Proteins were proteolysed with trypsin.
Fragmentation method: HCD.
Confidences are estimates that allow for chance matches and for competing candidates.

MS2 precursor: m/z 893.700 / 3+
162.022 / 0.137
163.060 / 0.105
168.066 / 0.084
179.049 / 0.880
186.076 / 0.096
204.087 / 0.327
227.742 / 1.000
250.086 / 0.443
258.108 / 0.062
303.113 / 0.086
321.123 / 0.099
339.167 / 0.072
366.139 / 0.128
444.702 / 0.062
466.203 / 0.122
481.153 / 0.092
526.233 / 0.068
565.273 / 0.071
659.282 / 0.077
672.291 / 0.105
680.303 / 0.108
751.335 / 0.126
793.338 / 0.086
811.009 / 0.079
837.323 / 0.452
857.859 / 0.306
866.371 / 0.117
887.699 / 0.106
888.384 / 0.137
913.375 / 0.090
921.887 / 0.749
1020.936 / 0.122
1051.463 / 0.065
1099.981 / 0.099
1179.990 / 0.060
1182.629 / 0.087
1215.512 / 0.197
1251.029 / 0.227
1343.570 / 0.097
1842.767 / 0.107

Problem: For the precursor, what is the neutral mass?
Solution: First m/z − 1.00728, then × 3: 2678.078 Da.

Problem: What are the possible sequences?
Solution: AADAHVDAHYYEQNEQPTGTC(cam)AAC(cam) (high, 99%)

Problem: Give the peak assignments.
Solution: 179.049 [y1], 250.086 [y2], 321.123 [y3], 481.153 [y4], 837.323 [y8], 258.108 [b3], 466.203 [b5], 565.273 [b6], 680.303 [b7], 751.335 [b8], 444.702 [b9^2], 1051.463 [b10], 526.233 [b10^2], 1343.570 [b12], 672.291 [b12^2], 793.338 [b14^2], 857.859 [b15^2], 1842.767 [b16], 921.887 [b16^2], 1020.936 [b18^2], 1099.981 [b20^2], 1179.990 [b21^2], 1215.512 [b22^2], 1251.029 [b23^2], 303.113 [y3-H2O], 913.375 [b16-NH3^2], 887.699 [precursor-H2O^3]

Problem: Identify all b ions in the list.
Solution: b3, b5, b6, b7, b8, b9, b10, b12, b14, b15, b16, b18, b20, b21, b22 and b23.

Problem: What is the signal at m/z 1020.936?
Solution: m/z 1020.936 is labelled b18^2, which refers to the first 18 residues (AADAHVDAHYYEQNEQPT), charge 2+.